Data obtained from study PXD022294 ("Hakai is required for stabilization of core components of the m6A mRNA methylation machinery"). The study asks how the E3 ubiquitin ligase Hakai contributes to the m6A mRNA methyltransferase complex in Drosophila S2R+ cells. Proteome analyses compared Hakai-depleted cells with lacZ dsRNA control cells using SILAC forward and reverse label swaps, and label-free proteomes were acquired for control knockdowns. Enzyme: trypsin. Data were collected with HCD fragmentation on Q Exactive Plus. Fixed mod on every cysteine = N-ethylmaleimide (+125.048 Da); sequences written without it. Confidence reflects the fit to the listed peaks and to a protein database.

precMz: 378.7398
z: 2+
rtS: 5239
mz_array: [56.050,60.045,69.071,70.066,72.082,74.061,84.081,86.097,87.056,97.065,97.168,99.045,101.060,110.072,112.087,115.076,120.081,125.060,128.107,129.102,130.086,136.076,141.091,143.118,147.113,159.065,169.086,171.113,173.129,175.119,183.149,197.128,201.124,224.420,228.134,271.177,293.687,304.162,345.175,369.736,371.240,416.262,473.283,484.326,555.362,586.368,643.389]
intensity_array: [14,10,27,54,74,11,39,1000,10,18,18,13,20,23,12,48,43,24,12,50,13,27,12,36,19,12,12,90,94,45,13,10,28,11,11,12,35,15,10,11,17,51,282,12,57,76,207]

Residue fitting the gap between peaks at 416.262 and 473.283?
Subtraction gives 57.021, which matches the residue mass of glycine (G) (57.021).

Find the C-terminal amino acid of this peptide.
It is arginine (R).

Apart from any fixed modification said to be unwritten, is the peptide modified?
None to report.

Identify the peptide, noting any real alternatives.
IGIGGALR, firm

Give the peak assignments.
86.10 → Imm-L/I
112.09 → Imm-R-17
143.12 → a2
171.11 → b2
175.12 → y1
228.13 → int GIG
271.18 → y2-17
293.69 → y6^2+
369.74 → precursor-18^2+
416.26 → y4
473.28 → y5
586.37 → y6
643.39 → y7

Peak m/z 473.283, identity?
That's y5 at m/z 473.283, in other words the last 5 residues (GGALR), charge 1+.

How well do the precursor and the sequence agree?
The expected m/z is 378.7400, making the error -0.4 ppm.